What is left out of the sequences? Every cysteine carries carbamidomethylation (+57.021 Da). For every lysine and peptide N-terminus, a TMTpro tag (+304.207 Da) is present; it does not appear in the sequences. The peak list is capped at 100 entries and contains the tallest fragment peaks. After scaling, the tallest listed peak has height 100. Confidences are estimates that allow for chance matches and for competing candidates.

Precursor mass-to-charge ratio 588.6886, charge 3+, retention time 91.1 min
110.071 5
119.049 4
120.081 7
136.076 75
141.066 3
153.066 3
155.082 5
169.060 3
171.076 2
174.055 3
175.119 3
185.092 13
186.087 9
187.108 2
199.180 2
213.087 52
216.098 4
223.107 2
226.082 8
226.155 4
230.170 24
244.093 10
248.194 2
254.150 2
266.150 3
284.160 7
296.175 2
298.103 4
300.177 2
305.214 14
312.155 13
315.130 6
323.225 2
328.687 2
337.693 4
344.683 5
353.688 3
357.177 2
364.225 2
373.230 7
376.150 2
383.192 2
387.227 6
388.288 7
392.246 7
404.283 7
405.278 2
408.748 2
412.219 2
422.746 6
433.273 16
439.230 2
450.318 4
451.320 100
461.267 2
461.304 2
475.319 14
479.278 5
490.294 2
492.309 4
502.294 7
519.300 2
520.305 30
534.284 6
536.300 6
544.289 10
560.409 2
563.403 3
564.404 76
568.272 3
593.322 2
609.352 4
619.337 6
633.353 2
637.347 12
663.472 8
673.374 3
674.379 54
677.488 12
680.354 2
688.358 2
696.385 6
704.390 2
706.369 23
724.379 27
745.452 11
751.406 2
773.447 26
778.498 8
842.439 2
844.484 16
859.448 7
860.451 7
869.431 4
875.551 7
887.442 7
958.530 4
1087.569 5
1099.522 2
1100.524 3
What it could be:
1) QSPGVANELLK	firm, 99%
Mods: only the fixed ones | Molecular formula: C66[13C]14H136N16[15N]4O23 | Monoisotopic mass: 1763.0438 Da | Precursor mass error: +0.1 ppm | Explained intensity: 42% | Backbone bonds with an ion: 9 of 10 | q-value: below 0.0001 | Source protein: NBAS subunit of NRZ tethering complex (NBAS, A2RRP1) | Position in protein: 945-955 | Neutral mass: 1763.044 Da | Order not fixed by the main ion series: P3-G4
Ion assignments: y1 = 451.320; y2 = 564.404; y3 = 677.488; b1 = 433.273; b2 = 520.305; b4 = 674.379; b5 = 773.447; b6 = 844.484; b7 = 958.530; b8 = 1087.569; b2-H2O = 502.294; a1 = 405.278; a2 = 492.309; a5 = 745.452; int. PGV = 254.150; int. ANE = 315.130; int. NEL = 357.177; int. PGVAN = 439.230; int. PGVANE = 568.272; whole tag = 305.214
Probably co-isolated: SSGTSYPDVLK/3 at m/z 588.00, with b2 = 479.278; b3 = 536.300; b4 = 637.347; y3 = 663.472; b5 = 724.379; y4 = 778.498; y5 = 875.551; b6 = 887.442; b8 = 1099.522

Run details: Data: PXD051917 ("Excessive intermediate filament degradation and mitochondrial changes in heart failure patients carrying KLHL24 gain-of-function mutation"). The biological source of the sample is Homo sapiens. For digestion, trypsin was used. Run on Orbitrap Exploris 480, fragmented with HCD.